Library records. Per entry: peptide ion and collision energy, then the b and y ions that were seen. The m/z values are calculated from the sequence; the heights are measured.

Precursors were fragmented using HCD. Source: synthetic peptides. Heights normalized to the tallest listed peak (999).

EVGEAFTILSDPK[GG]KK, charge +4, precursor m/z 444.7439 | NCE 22
147.113	30	y1
229.118	50	b2
286.140	20	b3
307.703	949	y4 2+
348.213	20	y8 3+
381.896	70	y9 3+
408.732	160	y6 2+
415.182	20	b4
430.919	20	y10 3+
465.274	999	y7 2+
486.219	170	b5
521.816	669	y8 2+
572.340	709	y9 2+
614.398	110	y4
633.288	80	b6
645.874	100	y10 2+
681.393	160	y11 2+
729.425	30	y5
734.336	70	b7
816.457	60	y6
847.420	20	b8
929.541	30	y7

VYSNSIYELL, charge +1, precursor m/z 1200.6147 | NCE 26
245.186	109	y2
263.139	130	b2
350.171	65	b3
464.214	141	b4
537.292	261	y4
551.246	467	b5
650.376	54	y5
664.330	956	b6
827.393	391	b7
851.451	65	y7
956.436	999	b8
1069.520	825	b9

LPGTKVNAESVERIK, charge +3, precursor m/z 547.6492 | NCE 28
147.113	91	y1
211.144	136	b2
366.224	182	y6 2+
416.298	45	y3
455.753	91	b9 2+
499.269	45	b10 2+
545.341	182	y4
572.820	45	y10 2+
636.867	45	y11 2+
644.409	91	y5
687.391	91	y12 2+
691.375	45	b13 2+
715.902	772	y13 2+
731.441	318	y6
764.428	999	y14 2+
860.484	45	y7